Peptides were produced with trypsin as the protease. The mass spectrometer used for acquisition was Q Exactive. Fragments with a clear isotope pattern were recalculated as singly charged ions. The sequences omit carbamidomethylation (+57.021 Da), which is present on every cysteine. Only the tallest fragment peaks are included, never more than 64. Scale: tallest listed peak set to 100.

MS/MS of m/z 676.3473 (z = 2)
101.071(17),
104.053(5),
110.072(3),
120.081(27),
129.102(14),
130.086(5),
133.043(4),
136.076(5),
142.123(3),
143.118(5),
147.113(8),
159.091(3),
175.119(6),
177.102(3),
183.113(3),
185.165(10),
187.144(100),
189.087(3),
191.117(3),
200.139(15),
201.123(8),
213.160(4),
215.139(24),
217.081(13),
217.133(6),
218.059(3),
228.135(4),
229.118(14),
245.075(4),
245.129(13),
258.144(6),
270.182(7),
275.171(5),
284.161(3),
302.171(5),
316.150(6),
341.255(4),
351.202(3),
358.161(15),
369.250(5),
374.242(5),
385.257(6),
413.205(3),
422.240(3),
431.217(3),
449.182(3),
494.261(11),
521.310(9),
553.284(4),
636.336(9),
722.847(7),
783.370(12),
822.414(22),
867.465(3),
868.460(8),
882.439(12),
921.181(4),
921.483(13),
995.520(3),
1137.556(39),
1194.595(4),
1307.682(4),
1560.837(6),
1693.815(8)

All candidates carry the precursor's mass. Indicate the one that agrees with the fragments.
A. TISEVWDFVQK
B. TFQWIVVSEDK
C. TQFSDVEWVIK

Answer: A (TISEVWDFVQK).

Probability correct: 0.99
What each peak is:
mz,ion
101.071,imm. Q
120.081,imm. F
129.102,y1-H2O
130.086,y1-NH3
147.113,y1
159.091,imm. W
183.113,internal-IS-H2O
187.144,a2
189.087,internal-SE-CO
200.139,internal-VQ-CO
201.123,internal-IS
215.139,b2
217.081,internal-SE
228.135,internal-VQ
229.118,internal-EV
258.144,y2-NH3
275.171,y2
284.161,b3-H2O
302.171,b3
316.150,internal-SEV
374.242,y3
413.205,b4-H2O
431.217,b4
449.182,internal-WDF
521.310,y4
636.336,y5
822.414,y6
921.483,y7
1137.556,y9